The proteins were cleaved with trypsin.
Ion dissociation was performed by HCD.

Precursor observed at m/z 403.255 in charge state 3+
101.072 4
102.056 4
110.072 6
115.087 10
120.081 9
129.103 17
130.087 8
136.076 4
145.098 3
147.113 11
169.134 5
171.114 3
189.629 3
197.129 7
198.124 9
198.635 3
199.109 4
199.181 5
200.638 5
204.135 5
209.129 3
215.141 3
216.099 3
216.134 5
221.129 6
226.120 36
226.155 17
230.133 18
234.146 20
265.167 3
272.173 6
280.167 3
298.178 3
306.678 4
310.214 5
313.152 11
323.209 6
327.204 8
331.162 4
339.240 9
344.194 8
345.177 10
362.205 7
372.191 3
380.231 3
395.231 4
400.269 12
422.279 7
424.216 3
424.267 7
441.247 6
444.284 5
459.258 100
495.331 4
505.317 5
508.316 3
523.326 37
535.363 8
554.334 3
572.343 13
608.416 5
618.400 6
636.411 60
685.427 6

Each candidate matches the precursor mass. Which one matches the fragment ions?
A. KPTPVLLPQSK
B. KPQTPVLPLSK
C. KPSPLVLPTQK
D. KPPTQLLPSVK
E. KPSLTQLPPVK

Candidate A.

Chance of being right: 99%
Marked peaks: 459.258 y(4); 636.411 b(6); 523.326 b(5); 226.120 int. PQ; 234.146 y(2); 230.133 y(4)^2+; 226.155 b(2); 129.103 y(1)-18; 572.343 y(5); 313.152 int. PQS; 147.113 y(1); 345.177 y(3)-17; 198.124 int. PQ-28; 344.194 y(3)-18; 130.087 y(1)-17; 327.204 b(3); 362.205 y(3); 197.129 int. PV; 221.129 y(4)-18^2+; 441.247 y(4)-18; 685.427 y(6); 618.400 b(6)-18; 310.214 int. PVL; 169.134 int. PV-28; 608.416 a(6); 216.134 y(2)-18; 505.317 b(5)-18; 199.109 int. PT; 101.072 Imm-Q; 395.231 int. PTPV; 495.331 a(5); 171.114 int. PT-28; 508.316 int. PTPVL; 209.129 b(2)-17; 298.178 int. TPV; 280.167 int. TPV-18; 554.334 y(5)-18; 216.099 int. QS